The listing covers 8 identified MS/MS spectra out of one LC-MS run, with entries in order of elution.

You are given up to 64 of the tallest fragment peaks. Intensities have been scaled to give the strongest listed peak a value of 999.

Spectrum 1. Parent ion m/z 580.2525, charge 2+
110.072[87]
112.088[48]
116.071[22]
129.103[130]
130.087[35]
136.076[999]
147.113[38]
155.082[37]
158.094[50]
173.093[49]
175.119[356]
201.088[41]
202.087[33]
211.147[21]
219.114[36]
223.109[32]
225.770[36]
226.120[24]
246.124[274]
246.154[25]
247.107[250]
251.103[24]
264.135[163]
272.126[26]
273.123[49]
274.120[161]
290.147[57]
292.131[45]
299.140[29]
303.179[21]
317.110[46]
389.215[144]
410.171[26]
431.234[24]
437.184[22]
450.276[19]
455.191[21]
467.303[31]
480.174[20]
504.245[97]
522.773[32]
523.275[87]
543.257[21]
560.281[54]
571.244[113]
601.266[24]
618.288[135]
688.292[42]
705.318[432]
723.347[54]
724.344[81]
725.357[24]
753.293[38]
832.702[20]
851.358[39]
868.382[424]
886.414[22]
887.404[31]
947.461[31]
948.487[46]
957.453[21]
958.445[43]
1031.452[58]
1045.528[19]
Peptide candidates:
* QYYSNDVDR	near certain, 99%
Mods: none
Observed mass: 1158.490 Da
Identified fragments:
112.088 Imm-R-NH3
136.076 Imm-Y
158.094 y1-NH3
175.119 y1
223.109 internal-YS-CO
251.103 internal-YS
264.135 a2
273.123 y2-NH3
274.120 b2-H2O
290.147 y2
292.131 b2
317.110 internal-SND
389.215 y3
437.184 b3-H2O
455.191 b3
480.174 internal-YSND
504.245 y4
571.244 precursor-H2O++
601.266 y5-NH3
618.288 y5
688.292 y6-NH3
705.318 y6
753.293 b6-H2O
851.358 y7-NH3
868.382 y7
1031.452 y8

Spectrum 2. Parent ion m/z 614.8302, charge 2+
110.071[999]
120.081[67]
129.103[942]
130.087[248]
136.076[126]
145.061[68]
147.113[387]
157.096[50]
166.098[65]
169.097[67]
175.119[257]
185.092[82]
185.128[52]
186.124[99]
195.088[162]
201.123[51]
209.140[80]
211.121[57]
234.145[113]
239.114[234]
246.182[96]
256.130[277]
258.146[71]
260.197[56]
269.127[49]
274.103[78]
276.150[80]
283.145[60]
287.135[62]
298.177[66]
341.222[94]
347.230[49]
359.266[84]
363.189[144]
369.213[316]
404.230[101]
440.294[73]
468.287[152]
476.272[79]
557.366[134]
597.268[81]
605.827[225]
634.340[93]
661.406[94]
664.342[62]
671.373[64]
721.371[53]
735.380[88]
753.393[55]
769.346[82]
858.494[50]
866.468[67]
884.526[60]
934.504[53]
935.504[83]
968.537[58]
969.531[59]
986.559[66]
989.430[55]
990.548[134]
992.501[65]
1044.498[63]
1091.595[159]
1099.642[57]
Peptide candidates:
* HTGSVLSALSEK	near certain, 99%
Mods: none
Observed mass: 1227.646 Da
Identified fragments:
110.071 Imm-H
129.103 y1-H2O
130.087 y1-NH3
147.113 y1
211.121 a2
239.114 b2
258.146 y2-H2O
363.189 y3
476.272 y4
605.827 precursor-H2O++
634.340 y6
664.342 b7-H2O
735.380 b8-H2O
753.393 b8
866.468 b9
935.504 b10-H2O
990.548 y10
1091.595 y11
Probable co-eluting peptide: KLQETAPLSLK [z=2] - y2 260.197, y3 347.230, y5 557.366, b6 671.373, y8 858.494, b9 968.537, y9 986.559, y10 1099.642

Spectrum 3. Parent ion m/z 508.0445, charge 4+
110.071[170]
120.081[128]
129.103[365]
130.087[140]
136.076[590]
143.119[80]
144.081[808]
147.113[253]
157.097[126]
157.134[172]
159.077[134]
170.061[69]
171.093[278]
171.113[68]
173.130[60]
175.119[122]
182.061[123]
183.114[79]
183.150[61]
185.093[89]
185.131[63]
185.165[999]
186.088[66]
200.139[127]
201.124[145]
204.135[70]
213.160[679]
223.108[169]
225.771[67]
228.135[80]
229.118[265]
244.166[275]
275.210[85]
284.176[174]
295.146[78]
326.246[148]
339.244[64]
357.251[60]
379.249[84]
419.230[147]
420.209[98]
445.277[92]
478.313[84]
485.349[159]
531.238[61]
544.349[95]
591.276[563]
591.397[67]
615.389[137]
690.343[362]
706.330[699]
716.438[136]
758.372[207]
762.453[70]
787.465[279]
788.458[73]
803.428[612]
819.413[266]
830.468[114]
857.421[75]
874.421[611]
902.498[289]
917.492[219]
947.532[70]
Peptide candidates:
* KLHVILSYQGQNYPIKK	very likely, 90%
Mods: none
Observed mass: 2028.149 Da
Identified fragments:
110.071 Imm-H
129.103 y1-H2O
130.087 y1-NH3
136.076 Imm-Y
147.113 y1
275.210 y2
379.249 b3
478.313 b4
485.349 y4
591.397 b5
762.453 y6
947.532 y8

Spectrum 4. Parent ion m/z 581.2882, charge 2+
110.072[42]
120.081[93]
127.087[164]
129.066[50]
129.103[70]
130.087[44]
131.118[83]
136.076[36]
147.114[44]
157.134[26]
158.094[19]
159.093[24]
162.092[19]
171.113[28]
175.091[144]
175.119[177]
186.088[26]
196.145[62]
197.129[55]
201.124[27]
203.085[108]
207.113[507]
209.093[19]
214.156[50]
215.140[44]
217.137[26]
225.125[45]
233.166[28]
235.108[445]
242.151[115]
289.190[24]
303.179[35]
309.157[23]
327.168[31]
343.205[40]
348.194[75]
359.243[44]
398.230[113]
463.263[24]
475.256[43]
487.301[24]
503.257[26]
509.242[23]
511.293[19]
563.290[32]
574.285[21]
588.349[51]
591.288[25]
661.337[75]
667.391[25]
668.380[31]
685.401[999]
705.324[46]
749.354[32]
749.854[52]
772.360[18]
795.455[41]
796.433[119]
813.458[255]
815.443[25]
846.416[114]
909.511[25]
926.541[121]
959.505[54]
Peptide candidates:
* AMLGQWGEAAK	very likely, 90%
Mods: none
Observed mass: 1160.562 Da
Identified fragments:
129.103 y1-H2O
130.087 y1-NH3
147.114 y1
159.093 Imm-W
175.091 a2
201.124 y2-NH3
203.085 b2
289.190 y3
475.256 y5
661.337 y6
846.416 y8
959.505 y9

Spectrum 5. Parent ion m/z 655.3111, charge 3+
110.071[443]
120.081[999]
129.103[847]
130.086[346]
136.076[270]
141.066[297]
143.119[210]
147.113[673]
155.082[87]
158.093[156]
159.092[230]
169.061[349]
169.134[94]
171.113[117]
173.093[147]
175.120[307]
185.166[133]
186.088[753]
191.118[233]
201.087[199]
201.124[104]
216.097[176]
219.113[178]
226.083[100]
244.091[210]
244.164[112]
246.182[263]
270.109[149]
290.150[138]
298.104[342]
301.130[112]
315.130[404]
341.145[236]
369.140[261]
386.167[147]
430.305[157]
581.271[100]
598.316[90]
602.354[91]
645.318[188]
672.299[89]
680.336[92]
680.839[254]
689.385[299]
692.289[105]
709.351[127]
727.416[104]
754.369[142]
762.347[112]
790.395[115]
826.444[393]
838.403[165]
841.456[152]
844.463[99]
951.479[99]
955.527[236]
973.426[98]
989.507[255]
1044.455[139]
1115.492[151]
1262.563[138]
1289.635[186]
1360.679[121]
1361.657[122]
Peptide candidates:
* ANEAAFAGGWYHSGDLAVK	near certain, 99%
Mods: none
Observed mass: 1962.911 Da
Identified fragments:
110.071 Imm-H
120.081 Imm-F
129.103 y1-H2O
130.086 y1-NH3
136.076 Imm-Y
143.119 internal-AV-CO
147.113 y1
158.093 a2
159.092 Imm-W
169.061 b2-NH3
171.113 internal-AV
173.093 internal-EA-CO
186.088 b2
191.118 internal-AF-CO
201.087 internal-EA
216.097 internal-NE-CO
219.113 internal-AF
226.083 internal-NE-H2O
244.091 internal-NE
246.182 y2
290.150 internal-AAF
298.104 b3-NH3
301.130 internal-YH
315.130 b3
369.140 b4-NH3
386.167 b4
430.305 y4
602.354 y6
645.318 y12++
680.839 y13++
689.385 y7
754.369 y14++
826.444 y8
989.507 y9
1289.635 y12
1360.679 y13

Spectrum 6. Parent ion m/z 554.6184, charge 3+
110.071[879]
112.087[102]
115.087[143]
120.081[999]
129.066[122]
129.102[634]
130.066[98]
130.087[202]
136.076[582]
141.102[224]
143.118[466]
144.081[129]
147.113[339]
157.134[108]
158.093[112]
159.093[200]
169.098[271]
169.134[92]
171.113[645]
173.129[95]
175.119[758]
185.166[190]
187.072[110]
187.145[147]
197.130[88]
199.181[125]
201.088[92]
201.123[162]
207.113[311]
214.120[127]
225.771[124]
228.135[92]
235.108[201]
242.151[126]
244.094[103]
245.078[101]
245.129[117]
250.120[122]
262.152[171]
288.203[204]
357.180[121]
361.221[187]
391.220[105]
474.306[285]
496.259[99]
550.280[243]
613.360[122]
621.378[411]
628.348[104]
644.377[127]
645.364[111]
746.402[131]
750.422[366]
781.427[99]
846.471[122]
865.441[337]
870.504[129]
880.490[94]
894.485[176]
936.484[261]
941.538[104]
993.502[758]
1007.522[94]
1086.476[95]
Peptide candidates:
* HGLDDLMVHQLVER	very likely, 90%
Mods: none
Observed mass: 1660.833 Da
Identified fragments:
110.071 Imm-H
112.087 Imm-R-NH3
158.093 y1-NH3
175.119 y1
391.220 y6++
644.377 y5
781.427 y6
880.490 y7

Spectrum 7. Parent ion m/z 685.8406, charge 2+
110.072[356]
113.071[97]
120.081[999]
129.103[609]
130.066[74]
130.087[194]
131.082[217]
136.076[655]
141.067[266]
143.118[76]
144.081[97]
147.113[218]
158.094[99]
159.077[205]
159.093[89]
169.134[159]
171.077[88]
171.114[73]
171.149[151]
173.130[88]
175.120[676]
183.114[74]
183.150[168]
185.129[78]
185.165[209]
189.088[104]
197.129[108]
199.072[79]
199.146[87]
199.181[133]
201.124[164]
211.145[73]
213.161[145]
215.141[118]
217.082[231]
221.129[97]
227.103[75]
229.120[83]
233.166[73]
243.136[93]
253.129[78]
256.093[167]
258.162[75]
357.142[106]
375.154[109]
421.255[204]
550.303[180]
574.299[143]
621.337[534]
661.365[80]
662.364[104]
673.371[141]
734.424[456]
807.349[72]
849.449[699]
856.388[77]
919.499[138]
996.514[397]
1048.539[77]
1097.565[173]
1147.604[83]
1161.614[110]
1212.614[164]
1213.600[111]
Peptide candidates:
* GTDTFDIAEFVR	very likely, 90%
Mods: none
Observed mass: 1369.667 Da
Identified fragments:
120.081 Imm-F
131.082 a2
141.067 b2-H2O
158.094 y1-NH3
159.077 b2
175.120 y1
185.129 internal-IA
189.088 internal-TD-CO
199.072 internal-TD-H2O
201.124 internal-DI-CO
217.082 internal-TD
229.120 internal-DI
256.093 b3-H2O
357.142 b4-H2O
375.154 b4
421.255 y3
550.303 y4
621.337 y5
734.424 y6
849.449 y7
996.514 y8
1097.565 y9

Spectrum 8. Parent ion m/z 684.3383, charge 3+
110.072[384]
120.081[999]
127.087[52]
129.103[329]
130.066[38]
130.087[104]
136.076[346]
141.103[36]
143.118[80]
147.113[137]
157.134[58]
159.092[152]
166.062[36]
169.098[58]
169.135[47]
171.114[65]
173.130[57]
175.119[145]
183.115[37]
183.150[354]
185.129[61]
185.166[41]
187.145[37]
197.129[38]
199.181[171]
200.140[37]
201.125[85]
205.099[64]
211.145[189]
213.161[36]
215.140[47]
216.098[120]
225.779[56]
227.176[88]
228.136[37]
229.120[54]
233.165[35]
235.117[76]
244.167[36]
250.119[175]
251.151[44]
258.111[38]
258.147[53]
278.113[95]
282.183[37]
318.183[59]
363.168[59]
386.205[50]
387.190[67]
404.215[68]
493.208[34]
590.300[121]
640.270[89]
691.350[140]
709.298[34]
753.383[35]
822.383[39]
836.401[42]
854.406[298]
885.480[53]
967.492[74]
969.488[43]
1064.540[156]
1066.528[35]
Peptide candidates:
* NYSQFISFPIYTWQEK	near certain, 99%
Mods: none
Observed mass: 2049.993 Da
Identified fragments:
120.081 Imm-F
129.103 y1-H2O
130.066 y2-NH3++
130.087 y1-NH3
136.076 Imm-Y
147.113 y1
159.092 Imm-W
173.130 internal-IS-CO
183.115 internal-IS-H2O
183.150 internal-PI-CO
201.125 internal-IS
211.145 internal-PI
216.098 internal-SQ
250.119 a2
258.111 internal-QE
258.147 y2-H2O
278.113 b2
363.168 internal-SQF
386.205 y3-H2O
387.190 y3-NH3
404.215 y3
493.208 b4
590.300 y4
640.270 b5
691.350 y5
822.383 b7-H2O
836.401 y6-H2O
854.406 y6
967.492 y7
1064.540 y8

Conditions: The peptides come from proteins digested with trypsin. Frag. method: HCD.